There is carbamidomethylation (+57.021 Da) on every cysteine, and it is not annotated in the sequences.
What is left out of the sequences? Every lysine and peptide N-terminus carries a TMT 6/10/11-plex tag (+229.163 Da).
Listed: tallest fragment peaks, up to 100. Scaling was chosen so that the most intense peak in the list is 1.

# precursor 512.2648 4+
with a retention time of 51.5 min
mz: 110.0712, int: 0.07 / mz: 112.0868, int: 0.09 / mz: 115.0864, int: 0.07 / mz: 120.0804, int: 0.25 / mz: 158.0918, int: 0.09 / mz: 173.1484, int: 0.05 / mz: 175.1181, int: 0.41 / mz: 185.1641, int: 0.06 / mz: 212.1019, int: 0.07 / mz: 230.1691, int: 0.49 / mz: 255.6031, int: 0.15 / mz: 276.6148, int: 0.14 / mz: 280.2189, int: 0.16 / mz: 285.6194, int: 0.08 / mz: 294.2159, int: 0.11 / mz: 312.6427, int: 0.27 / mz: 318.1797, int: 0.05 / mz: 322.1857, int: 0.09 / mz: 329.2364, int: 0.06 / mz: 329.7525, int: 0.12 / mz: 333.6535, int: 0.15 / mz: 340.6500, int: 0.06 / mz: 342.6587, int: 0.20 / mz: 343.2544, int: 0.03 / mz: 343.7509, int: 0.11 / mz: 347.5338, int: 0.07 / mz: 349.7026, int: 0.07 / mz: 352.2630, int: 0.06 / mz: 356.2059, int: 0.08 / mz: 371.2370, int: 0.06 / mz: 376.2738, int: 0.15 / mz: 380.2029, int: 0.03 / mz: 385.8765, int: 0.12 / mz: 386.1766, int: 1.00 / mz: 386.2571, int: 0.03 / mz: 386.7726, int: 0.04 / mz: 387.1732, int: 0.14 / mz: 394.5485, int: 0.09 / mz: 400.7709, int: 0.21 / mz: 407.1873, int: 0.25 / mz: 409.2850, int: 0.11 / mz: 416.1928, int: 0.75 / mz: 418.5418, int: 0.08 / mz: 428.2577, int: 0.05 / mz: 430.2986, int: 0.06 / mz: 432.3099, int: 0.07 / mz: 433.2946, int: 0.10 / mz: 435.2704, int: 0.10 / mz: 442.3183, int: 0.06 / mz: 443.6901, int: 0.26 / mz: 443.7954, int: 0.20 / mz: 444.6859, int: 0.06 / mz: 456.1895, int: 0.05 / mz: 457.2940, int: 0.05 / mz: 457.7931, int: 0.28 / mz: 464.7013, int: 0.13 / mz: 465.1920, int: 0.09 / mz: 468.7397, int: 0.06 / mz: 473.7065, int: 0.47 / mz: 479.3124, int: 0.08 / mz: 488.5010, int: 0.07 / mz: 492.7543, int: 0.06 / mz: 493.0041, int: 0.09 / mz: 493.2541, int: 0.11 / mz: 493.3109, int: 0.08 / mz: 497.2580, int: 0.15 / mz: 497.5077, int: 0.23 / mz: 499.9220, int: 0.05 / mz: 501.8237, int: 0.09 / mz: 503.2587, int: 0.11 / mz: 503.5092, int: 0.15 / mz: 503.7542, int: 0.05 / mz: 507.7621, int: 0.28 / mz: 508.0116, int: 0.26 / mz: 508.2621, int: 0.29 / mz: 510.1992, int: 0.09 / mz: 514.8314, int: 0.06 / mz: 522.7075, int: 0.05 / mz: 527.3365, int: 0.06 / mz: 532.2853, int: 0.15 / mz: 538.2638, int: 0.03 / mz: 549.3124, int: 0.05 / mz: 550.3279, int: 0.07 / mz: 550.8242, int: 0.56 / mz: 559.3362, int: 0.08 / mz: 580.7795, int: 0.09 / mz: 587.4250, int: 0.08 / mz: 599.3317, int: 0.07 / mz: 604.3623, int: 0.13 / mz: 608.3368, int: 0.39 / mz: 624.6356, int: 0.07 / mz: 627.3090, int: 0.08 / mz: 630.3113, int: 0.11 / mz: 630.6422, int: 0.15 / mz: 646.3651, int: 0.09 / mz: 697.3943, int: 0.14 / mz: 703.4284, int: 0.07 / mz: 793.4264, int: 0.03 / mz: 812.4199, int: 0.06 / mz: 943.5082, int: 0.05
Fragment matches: y1 175.1181 | y2 322.1857 | y3 435.2704 | y4 549.3124 | y5 646.3651 | y6 793.4264 | y7++ 473.7065 | b1 587.4250 | b1++ 294.2159 | b2++ 343.7509 | b3++ 400.7709 | b4++ 457.7931 | b5++ 493.3109 | b6++ 550.8242 | b7++ 627.3090 | y1-NH3 158.0918 | y4-NH3 532.2853 | y7-H2O++ 464.7013 | y7-NH3++ 465.1920 | y8-NH3++ 522.7075 | precursor-H2O++++ 507.7621 | precursor-NH3++++ 508.0116 | Imm-R-NH3 112.0868 | Imm-F 120.0804 | whole tag 230.1691 | precursor-NH3++++ isotope 508.2621
Putative IDs:
#1 KVNNADDFPNLFR, carrying a calcium ion in place of two protons (+37.947 Da) at an undetermined site (90%)
Organism: Mus musculus

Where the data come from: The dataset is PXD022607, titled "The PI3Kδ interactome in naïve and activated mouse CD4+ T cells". The sample is from Mus musculus. Experimental condition: material: CD4+ T cell blasts; extract: streptavidin affinity purification; mixed: p110δ-AviTag vs control pull-down, unstimulated vs TCR-stimulated. Digestion: trypsin. Instrument = Q Exactive Plus; fragmentation = HCD.